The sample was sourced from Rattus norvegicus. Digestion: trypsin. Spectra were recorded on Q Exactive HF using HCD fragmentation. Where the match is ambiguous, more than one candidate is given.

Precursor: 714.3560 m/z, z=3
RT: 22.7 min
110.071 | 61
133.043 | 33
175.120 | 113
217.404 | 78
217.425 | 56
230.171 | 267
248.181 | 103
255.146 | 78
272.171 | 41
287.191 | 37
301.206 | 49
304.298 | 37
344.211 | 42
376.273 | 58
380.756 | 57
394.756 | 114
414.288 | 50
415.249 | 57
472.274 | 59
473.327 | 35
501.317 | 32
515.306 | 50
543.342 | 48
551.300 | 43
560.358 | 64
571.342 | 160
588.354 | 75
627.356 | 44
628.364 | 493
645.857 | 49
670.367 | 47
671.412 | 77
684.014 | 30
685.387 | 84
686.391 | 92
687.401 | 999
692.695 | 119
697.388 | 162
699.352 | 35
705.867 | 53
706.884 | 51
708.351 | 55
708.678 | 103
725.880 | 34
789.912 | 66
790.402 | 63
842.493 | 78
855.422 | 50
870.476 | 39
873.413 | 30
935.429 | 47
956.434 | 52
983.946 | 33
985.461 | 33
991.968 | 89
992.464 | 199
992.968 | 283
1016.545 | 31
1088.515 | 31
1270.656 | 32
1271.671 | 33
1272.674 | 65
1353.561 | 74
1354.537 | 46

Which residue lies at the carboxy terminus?
Arginine, written R.

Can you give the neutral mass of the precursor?
In daltons, 2140.046, from (m/z − 1.00728) × 3.

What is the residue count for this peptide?
14 residues long.

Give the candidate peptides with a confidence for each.
[TMT6plex]-SNK[TMT6plex]PGSFNC[Carbamidomethyl]QMC[Carbamidomethyl]PR
Assignment confidence: secure, 99%

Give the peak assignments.
230.17 [whole tag] | 394.76 [b3++] | 175.12 [y1] | 708.68 [precursor-NH3+++] | 255.15 [y2-NH3] | 1353.56 [y11] | 789.91 [b10++] | 708.35 [precursor-H2O+++] | 515.31 [b6++] | 855.42 [b11++] | 645.86 [b8++] | 935.43 [b12++] | 272.17 [y2] | 725.88 [b9++] | 133.04 [immonium C(cam)]

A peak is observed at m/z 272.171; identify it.
m/z 272.171 = y2; the last 2 residues (PR), charge 1+.

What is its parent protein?
Similar to RIKEN cDNA 9330182L06 (Predicted), isoform CRA_a (Elapor2, A6K224), residues 298 to 311 (not unique: other genes encoding it, 1).

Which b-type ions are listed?
b3, b6, b8, b9, b10, b11 and b12.

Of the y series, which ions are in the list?
y1, y2 and y11.